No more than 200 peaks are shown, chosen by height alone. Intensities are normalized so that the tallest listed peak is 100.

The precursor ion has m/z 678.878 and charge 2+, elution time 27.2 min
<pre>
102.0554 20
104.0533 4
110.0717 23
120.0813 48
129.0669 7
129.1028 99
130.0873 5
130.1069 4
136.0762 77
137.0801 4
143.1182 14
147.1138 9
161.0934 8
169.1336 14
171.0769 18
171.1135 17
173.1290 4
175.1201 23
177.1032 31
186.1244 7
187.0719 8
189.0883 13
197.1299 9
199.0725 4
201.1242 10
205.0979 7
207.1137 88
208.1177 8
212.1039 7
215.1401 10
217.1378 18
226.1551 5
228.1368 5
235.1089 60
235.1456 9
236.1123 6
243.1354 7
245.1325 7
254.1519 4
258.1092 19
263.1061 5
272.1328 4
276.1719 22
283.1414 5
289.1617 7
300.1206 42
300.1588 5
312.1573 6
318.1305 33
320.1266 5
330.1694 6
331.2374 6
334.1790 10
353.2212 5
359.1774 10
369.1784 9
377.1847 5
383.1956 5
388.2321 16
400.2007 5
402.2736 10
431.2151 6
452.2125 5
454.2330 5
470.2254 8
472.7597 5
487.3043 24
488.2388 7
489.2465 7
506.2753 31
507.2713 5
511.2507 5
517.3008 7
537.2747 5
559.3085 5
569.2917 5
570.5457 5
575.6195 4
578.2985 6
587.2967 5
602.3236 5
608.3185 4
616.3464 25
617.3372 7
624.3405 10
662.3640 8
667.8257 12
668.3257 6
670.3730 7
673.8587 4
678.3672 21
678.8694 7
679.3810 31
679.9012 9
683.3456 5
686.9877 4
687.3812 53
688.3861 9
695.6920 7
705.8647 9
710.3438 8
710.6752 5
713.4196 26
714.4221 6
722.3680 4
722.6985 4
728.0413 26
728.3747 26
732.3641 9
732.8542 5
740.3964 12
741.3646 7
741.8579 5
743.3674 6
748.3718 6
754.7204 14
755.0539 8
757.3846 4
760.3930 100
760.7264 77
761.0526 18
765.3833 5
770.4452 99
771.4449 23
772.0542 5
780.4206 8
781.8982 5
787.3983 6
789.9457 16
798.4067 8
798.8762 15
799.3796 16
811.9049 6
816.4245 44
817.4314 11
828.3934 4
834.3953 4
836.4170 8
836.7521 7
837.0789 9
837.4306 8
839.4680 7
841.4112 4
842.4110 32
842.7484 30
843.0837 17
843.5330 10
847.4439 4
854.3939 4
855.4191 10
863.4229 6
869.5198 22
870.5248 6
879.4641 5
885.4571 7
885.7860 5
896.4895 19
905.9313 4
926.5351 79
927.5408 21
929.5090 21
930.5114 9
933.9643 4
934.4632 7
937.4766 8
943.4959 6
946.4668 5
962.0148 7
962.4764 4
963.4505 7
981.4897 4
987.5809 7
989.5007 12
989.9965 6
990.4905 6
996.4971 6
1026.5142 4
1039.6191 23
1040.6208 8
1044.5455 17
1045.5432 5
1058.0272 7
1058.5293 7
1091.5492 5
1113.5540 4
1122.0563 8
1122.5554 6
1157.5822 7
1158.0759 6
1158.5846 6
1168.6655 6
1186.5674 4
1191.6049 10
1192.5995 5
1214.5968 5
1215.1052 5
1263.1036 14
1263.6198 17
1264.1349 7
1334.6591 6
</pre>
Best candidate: TSELGVGPVDAALK
Reliability: 99%
Other possibilities: none close
Molecular formula: C59H101N15O21 | Share of listed intensity explained: 26% | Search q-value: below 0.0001 | Protein: 2-isopropylmalate synthase (leuA, Q6LYC8) | Species: Methanococcus maripaludis | Neutral mass: 1355.741 Da
Marked peaks: 770.45: y_8; 129.10: y_1-H2O; 926.54: y_10; 300.12: b_3-H2O; 318.13: b_3; 713.42: y_7; 771.44: y_8 13C; 1039.62: y_11; 869.52: y_9; 927.54: y_10 13C; 102.06: immonium E; 258.11: int(DAA); 171.08: b_2-H2O; 189.09: b_2; 402.27: y_4; 369.18: int(GPVD); 147.11: y_1; 470.23: b_5-H2O; 937.48: b_10-H2O; 161.09: a_2; 1040.62: y_11 13C; 488.24: b_5; 517.30: y_5; 312.16: int(PVD); 870.52: y_9 13C; 330.17: int(SEL); 431.22: b_4; 331.24: y_3; 1168.67: y_12; 714.42: y_7 13C; 300.16: int(ELG); 454.23: int(PVDAA); 569.29: b_6-H2O; 130.09: y_1-NH3; 383.20: int(PVDA); 353.22: int(VGPV); 254.15: int(VGP); 130.11: y_1-H2O 13C; 1026.51: b_11
Another precursor seems to contribute: AYVAGEFKPNAGAHSGRDWGKFDIEAEVVNR, 5+, precursor 678.94. Ions: 175.12: y_1; 235.11: b_2; 289.16: y_2; 334.18: b_3; 388.23: y_3; 487.30: y_4; 616.35: y_5; 687.38: y_6; 816.42: y_7; 929.51: y_8; 1191.60: y_10

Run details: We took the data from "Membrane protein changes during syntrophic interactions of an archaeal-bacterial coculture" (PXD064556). The study covers Nitratidesulfovibrio vulgaris str. Hildenborough and Methanococcus maripaludis S2. Recorded for this sample: material: whole cells; medium: CCMA medium, anaerobic, 37 °C; time: stationary phase. The digest was prepared with trypsin. Peptides were fragmented with HCD and the spectra were recorded on Orbitrap Exploris 480.